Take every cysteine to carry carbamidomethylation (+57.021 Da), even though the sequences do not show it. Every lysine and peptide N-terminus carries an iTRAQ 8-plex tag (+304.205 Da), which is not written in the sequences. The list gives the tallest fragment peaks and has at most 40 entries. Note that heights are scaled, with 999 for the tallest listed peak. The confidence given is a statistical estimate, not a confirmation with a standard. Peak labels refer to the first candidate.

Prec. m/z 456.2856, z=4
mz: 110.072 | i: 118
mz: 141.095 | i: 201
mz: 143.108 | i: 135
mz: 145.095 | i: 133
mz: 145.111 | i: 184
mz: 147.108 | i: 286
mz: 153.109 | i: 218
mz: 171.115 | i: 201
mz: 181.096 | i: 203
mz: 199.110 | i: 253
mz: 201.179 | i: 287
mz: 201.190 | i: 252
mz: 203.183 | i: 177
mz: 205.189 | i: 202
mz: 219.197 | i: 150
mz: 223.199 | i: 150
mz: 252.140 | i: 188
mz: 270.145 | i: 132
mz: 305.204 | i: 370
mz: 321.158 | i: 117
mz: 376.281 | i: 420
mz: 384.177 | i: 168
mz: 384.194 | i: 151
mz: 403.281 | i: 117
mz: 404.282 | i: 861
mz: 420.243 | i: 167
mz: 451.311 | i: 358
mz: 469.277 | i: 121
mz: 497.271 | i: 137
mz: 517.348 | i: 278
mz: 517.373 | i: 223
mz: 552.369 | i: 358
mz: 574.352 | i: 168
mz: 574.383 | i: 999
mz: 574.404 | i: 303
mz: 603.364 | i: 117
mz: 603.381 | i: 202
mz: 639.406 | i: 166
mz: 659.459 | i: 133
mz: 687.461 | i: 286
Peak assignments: 270.145 is PTA internal; 376.281 is a1; 384.194 is PTAN internal; 404.282 is b1; 451.311 is y1; 469.277 is y6^2; 497.271 is PTANL internal; 517.373 is b2; 552.369 is y2; 574.383 is b3; 639.406 is y3; 687.461 is b4
Rank 1: VLGIPTANLSTK (almost certain, 99%)
Precursor mass error: -2.9 ppm | Matched intensity: 43% | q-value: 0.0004 | Neutral mass: 1821.113 Da

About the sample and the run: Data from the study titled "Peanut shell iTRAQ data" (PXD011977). Organism of origin: Arachis hypogaea. The sample: run type: fraction series; material: shell; extract: high-pH reversed-phase peptide fraction; itraq channels: mixed treatment conditions. Proteins were subjected to digestion with trypsin. MS used: TripleTOF 5600.